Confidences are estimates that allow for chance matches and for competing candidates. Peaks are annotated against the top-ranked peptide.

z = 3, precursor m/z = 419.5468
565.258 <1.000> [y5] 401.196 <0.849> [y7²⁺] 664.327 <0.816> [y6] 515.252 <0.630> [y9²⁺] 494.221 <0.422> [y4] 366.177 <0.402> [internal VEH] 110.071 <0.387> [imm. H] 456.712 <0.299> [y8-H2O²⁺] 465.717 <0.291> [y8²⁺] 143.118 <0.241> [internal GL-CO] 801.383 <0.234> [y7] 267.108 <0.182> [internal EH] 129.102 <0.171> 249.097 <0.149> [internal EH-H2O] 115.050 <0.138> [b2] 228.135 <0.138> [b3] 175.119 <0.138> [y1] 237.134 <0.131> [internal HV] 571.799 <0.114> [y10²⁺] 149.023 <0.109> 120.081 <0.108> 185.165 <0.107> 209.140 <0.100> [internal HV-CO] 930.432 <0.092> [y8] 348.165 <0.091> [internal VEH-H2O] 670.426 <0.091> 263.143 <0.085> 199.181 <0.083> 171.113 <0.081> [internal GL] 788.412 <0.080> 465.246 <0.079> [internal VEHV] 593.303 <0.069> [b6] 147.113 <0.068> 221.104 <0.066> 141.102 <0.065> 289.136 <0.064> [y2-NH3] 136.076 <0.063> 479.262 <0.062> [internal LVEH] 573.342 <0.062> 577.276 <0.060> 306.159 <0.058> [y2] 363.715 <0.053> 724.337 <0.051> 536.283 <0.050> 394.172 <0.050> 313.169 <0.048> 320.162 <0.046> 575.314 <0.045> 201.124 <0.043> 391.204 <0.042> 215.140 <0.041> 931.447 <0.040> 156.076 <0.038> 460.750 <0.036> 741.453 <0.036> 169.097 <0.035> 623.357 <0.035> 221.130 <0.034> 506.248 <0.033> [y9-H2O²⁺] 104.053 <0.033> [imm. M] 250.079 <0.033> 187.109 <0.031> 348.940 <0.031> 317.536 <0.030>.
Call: GGLVEHVAGMMR
P(correct): 99%
Other contenders: nothing close
Chemical formula: C52H89N17O15S2
Theoretical neutral mass: 1255.6165 Da
Precursor error: +1.6 ppm
Cleavages seen: 9 of 11
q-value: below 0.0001
Protein: Metal dependent phosphohydrolase (Amuc_0847, B2UQE5)
Position in protein: 169-180
Species: Akkermansia muciniphila

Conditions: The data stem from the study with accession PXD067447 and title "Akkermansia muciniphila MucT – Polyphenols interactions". The sample comes from Akkermansia muciniphila ATCC BAA-835. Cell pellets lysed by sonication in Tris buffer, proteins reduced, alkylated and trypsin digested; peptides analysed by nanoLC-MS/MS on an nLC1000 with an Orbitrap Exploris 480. The sample: strain: MucT (ATCC BAA-835); material: cells; medium: basal medium; treatment: vehicle control; time: 12 h. The digesting enzyme was trypsin. How were the spectra acquired? On Orbitrap Exploris 480, using HCD.